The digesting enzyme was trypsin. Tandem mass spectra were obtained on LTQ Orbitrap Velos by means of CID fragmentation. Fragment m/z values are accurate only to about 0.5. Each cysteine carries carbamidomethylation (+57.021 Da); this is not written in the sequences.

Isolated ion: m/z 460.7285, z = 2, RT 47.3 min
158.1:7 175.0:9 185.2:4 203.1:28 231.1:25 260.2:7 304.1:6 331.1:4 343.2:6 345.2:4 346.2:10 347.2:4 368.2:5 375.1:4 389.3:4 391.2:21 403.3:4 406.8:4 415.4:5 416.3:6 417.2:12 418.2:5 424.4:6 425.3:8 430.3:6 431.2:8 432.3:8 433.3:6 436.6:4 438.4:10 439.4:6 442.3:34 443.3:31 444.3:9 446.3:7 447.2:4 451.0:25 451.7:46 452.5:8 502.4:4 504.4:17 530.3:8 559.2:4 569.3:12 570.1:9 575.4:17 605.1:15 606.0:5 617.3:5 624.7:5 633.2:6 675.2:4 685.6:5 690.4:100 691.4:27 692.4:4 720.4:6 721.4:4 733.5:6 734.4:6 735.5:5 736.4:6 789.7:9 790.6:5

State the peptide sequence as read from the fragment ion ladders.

With m/z 460.7285 and charge 2+, the precursor has a neutral mass of 919.442 Da.

Reading from the C-terminal end, the y series starts at water plus a proton (19.018):
y1 175.0: +156.0 = R
y3 391.2: +216.2 = perhaps D + T, or E + S (order unknown)
y4 504.4: +113.2 = L/I
y5 575.4: +71.0 = A
y6 690.4: +115.0 = D
From the last y ion up to MH+: 230.0 = perhaps D + D, or E + T, or M + V (order unknown)

b series read N-terminus first; origin at a proton (1.007):
b2 231.1: +230.1 = perhaps D + D, or E + T, or M + V (order unknown)
b3 346.2: +115.1 = D
b4 417.2: +71.0 = A
b5 530.3: +113.1 = L/I
b6 617.3: +87.0 = S
(MH+ - H2O) less the final b ion: 285.1 = perhaps E + R, or V + W (order unknown)

b 617.3 plus y 175.0 differs from the neutral mass plus two protons by 129.2 = E

Partial sequence: [230.1]DALSER. L is written for L/I.

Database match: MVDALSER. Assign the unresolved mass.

Gap 230.1 -> MV (230.109)
Whole peptide: calculated 919.443 Da, measured 919.442.

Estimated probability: 0.99
Assigned peaks:
y1: 175.0
a2: 203.1
b2: 231.1
b3: 346.2
y3: 391.2
b4: 417.2
b4 M+1: 418.2
p-H2O(2+): 451.7
y4: 504.4
b5: 530.3
y5: 575.4
b6: 617.3
y6: 690.4
y6 M+1: 691.4